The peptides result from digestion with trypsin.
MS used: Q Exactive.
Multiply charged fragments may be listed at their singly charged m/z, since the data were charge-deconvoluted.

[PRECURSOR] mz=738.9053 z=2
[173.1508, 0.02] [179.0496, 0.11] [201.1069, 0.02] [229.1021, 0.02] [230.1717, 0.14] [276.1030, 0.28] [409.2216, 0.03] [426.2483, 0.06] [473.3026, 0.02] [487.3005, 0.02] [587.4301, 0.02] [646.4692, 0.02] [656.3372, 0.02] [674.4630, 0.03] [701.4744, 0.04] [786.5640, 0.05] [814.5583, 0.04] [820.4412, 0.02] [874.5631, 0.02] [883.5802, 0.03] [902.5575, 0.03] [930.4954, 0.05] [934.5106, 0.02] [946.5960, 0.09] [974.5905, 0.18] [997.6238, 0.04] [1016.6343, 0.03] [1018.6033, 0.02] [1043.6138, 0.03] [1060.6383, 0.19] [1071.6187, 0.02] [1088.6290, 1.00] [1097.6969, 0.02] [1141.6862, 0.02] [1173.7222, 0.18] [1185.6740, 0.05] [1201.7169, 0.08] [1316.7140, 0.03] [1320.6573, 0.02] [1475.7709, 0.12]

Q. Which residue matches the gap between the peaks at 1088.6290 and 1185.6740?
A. The gap comes to 97.0450. The residue that fits is proline (P), residue mass 97.0528.

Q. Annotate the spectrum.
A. b2 +(tmt)-SK(tmt) 674.4630, b4 +PM 902.5575, b5^2+ +A 487.3005, b6 +D 1088.6290, b7 +P 1185.6740, b8 +M 1316.7140, a2 646.4692, a4 874.5631, whole tag 230.1717

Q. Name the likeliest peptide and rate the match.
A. {"(tmt)-SK(tmt)PMADPMAA": "fairly confident, 90%"}

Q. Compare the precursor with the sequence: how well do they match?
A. Error in ppm: +5.3 (calculated m/z 738.9014).

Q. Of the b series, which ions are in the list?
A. b2, b4, b5, b6, b7 and b8.

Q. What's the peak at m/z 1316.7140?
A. That peak, m/z 1316.7140, is b8: the first 8 residues (SKPMADPM), charge 1+.

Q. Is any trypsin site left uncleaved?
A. None present.